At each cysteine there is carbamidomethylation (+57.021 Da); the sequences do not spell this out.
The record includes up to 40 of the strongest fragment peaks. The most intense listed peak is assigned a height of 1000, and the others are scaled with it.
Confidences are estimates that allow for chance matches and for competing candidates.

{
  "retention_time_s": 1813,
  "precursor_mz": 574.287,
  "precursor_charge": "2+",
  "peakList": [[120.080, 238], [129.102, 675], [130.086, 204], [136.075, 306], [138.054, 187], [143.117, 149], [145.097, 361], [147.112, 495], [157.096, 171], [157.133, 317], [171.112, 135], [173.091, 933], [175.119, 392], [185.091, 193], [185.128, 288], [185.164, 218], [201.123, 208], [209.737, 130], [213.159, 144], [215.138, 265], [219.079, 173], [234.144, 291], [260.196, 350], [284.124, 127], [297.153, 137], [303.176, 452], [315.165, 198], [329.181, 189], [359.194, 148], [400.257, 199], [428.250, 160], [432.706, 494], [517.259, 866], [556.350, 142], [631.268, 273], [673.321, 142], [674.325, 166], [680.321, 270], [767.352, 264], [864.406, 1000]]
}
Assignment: AM(+15.99)IALDGTPN(+0.98)K (40%); else other (60%)
Peak labels: 147.112 y1; 359.194 y3; 517.259 y5; 219.079 b2; 129.102 y1-H2O; 130.086 y1-NH3

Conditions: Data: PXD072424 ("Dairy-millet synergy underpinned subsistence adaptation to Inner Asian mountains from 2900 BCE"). Experimental condition: organism: Homo sapiens; material: dental calculus; extract: EDTA demineralization, FASP tryptic digest. Digestion of the proteins employed trypsin. Spectrometer: Q Exactive HF.